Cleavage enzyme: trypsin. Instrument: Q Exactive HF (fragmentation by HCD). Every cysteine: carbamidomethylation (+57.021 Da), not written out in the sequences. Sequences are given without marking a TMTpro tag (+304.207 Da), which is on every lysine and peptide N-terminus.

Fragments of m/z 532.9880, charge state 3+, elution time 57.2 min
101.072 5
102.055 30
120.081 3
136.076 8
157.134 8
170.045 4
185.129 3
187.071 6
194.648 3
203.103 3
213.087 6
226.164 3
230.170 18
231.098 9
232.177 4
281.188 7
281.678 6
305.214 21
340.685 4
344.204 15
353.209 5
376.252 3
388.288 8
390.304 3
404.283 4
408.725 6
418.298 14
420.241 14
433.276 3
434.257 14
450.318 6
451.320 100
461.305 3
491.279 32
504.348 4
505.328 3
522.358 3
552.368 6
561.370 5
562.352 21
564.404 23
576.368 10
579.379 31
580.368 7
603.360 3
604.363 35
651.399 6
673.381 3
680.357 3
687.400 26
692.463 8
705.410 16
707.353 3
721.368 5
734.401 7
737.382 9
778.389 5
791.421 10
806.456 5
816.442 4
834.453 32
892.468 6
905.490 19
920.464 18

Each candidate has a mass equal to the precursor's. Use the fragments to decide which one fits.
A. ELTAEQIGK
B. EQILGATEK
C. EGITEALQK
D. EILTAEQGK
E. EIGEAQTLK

Candidate C: EGITEALQK.

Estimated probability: 0.99
Identified fragments:
y_1	451.32
y_1++	226.16
y_2	579.38
y_3	692.46
b_1	434.26
b_2	491.28
b_3	604.36
b_4	705.41
b_5	834.45
b_6	905.49
y_2-H2O	561.37
y_2-NH3	562.35
y_2-NH3++	281.68
b_4-H2O	687.40
b_5-H2O	816.44
a_3	576.37
a_5	806.46
internal AL-CO	157.13
internal AL	185.13
internal TE-CO	203.10
internal TE-H2O	213.09
internal TE	231.10
imm(Q)	101.07
imm(E)	102.06
whole tag	305.21